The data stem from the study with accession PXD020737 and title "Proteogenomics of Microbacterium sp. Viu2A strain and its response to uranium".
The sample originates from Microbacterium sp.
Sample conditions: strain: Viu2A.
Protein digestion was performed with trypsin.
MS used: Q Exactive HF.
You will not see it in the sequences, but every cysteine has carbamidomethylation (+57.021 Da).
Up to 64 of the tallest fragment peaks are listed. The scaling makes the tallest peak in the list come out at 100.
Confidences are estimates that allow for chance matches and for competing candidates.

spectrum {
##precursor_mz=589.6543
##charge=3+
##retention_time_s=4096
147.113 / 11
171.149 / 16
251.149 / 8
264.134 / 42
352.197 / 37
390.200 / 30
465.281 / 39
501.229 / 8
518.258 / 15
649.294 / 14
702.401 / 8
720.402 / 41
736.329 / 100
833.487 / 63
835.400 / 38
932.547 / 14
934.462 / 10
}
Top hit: LTHLPTGIVVSMQNEK
Certainty: 75%
Close rivals: ITHLPTGLVVSMQNEK (prob. 10%); ITHIPTGLVVSMQNEK (prob. 10%)
Neutral mass: 1765.941 Da
Explained peaks (best match):
* 147.113 = y1
* 251.149 = internal-HL
* 352.197 = b3
* 390.200 = y3
* 465.281 = b4
* 501.229 = y4-NH3
* 518.258 = y4
* 649.294 = y5
* 702.401 = b7-H2O
* 720.402 = b7
* 736.329 = y6
* 833.487 = b8
* 835.400 = y7
* 932.547 = b9
* 934.462 = y8